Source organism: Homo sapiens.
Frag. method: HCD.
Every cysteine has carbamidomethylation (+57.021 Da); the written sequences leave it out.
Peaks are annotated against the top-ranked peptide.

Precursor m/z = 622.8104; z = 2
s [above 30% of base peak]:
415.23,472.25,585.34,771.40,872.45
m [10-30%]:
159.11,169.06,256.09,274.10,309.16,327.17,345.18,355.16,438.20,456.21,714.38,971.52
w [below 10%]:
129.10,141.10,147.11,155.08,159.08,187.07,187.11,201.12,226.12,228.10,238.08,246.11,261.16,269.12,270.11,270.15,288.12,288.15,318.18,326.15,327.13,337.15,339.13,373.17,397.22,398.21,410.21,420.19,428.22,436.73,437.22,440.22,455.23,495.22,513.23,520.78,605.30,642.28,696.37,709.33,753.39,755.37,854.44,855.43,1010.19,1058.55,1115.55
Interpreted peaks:
y1 147.11
y2 261.16
y3 318.18
y4 415.23
y5 472.25
y6 585.34
y7 714.38
y8 771.40
y9 872.45
y9²⁺ 436.73
y10 971.52
y11 1058.55
b2 187.07
b3 274.10
b4 373.17
y1-H2O 129.10
y4-H2O 397.22
y4-NH3 398.21
y5-NH3 455.23
y7-H2O 696.37
y8-H2O 753.39
y9-H2O 854.44
y9-NH3²⁺ 428.22
y11-H2O²⁺ 520.78
b2-H2O 169.06
b3-H2O 256.09
b4-H2O 355.16
b5-H2O 456.21
b6-H2O 513.23
b7-H2O 642.28
b8-H2O 755.37
a2 159.08
a3 246.11
a4 345.18
int. GP 155.08
int. SV-CO 159.11
int. SV 187.11
int. VT 201.12
int. PGN 269.12
int. TGE-H2O 270.11
int. SVT-H2O 270.15
int. TGE 288.12
int. SVT 288.15
int. GPGN 326.15
Proposed peptides:
1) EGSVTGELGPGNK, 0.99
Elemental formula: C51H85N15O21
Monoisotopic mass: 1243.6044 Da
Explained intensity: 80%
Organism: Homo sapiens
Measured neutral mass: 1243.606 Da
Order not fixed by the main ion series: E1-G2